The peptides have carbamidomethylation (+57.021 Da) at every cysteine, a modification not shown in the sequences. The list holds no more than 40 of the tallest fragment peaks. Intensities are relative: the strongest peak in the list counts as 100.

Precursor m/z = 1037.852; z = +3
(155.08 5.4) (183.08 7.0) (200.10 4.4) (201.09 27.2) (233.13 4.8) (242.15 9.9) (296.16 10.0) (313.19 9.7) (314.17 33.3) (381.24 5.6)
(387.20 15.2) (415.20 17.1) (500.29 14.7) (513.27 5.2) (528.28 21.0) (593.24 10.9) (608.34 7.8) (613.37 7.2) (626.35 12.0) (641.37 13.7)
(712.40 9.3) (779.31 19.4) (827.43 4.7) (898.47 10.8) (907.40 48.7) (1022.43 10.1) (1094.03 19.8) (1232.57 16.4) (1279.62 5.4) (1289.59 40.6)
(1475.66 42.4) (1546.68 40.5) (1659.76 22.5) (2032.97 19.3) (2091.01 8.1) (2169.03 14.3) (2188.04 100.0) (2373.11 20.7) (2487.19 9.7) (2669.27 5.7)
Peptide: EALIQALGEPGPYLLAGEGPLDKGESCGGGR
Assignment confidence: near certain, 99%
Modified residues: only the fixed ones
Formula: C134H215N37O46S
Theoretical neutral mass: 3110.5343 Da
Share of listed intensity explained: 71%
Bond coverage: 15 of 30
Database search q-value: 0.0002
Stretches of unproven order: E1-A2, I4-A6, G8-E9, P10-G11, P12-L14, G17-E18, P20-L21, G24-E25, S26-R31
Fragment assignments:
int(PG) 155.08
b2-H2O 183.08
int(QA) 200.10
b2 201.09
int(IQ) 242.15
b3-H2O 296.16
int(IQA) 313.19
b3 314.17
int(PGPY) 415.20
int(PGPYL) 528.28
y6 593.24
b6-H2O 608.34
b6 626.35
int(PGPYLL) 641.37
y8 779.31
y9 907.40
y10 1022.43
y22^2 1094.03
y12 1232.57
y13 1289.59
y15 1475.66
y16 1546.68
y17 1659.76
y20 2032.97
y22-H2O 2169.03
y24 2373.11

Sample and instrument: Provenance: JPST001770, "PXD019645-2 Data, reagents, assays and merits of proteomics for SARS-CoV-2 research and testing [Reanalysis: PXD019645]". The protease here was trypsin. Spectra from Orbitrap Fusion Lumos.